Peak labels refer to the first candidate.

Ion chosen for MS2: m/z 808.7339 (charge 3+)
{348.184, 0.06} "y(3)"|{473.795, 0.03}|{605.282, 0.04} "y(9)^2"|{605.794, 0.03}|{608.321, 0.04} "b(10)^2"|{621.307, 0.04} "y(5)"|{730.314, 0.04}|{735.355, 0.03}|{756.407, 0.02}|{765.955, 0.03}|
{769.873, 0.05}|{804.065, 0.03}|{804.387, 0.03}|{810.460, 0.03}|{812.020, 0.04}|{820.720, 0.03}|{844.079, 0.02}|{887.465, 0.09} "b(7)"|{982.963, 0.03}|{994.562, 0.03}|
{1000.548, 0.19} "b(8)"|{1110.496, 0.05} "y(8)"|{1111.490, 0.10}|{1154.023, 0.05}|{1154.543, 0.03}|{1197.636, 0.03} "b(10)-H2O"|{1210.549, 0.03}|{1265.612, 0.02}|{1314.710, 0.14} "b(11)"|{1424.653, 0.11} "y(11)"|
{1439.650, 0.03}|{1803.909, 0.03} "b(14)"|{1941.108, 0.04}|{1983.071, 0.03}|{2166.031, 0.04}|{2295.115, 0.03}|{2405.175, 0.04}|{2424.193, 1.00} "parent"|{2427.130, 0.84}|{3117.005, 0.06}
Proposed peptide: YRDPLEIISQVC[+57.0215]DK[+86.0368]C[+57.0215]ISNK (0.40) or other (0.60)
Observed mass: 2423.180 Da

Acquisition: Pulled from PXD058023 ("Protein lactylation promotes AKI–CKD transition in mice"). Taxon: Mus musculus. Recorded for this sample: material: kidney. Protease: trypsin. Mass spectrometer used: timsTOF Pro. Multiply charged fragments may be listed at their singly charged m/z, since the data were charge-deconvoluted.